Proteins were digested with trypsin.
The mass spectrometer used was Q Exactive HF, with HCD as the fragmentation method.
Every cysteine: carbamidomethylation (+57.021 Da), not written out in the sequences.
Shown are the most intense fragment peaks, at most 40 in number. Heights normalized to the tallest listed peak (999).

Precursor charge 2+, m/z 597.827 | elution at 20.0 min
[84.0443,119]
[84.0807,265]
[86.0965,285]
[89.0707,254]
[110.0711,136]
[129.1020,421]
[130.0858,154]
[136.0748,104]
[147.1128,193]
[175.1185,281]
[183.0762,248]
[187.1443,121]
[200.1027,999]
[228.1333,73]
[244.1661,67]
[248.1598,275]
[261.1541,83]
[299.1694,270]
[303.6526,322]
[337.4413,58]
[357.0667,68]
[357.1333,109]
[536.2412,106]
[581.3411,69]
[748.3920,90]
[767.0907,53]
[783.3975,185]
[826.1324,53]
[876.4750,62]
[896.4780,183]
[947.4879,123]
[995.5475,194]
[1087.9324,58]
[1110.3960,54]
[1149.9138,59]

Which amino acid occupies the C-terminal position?
It is lysine (K).

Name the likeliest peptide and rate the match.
{"AQVIYTRN(deam)TK": "95%"}

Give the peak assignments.
84.0443: imm. Q-NH3; 84.0807: imm. K-NH3; 86.0965: imm. L/I; 129.1020: y1-H2O; 130.0858: y1-NH3; 136.0748: imm. Y; 147.1128: y1; 183.0762: b2-NH3; 200.1027: b2; 228.1333: internal QV; 248.1598: y2; 299.1694: b3; 536.2412: internal YTRN(deam); 783.3975: y6; 896.4780: y7; 947.4879: b8; 995.5475: y8

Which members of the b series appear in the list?
b2, b3 and b8.

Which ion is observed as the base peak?
The ion b2 accounts for m/z 200.1027: the first 2 residues (AQ), charge 1+.

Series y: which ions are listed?
y1, y2, y6, y7 and y8.

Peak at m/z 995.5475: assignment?
At m/z 995.5475 the ion is y8, which denotes the last 8 residues (VIYTRNTK), charge 1+.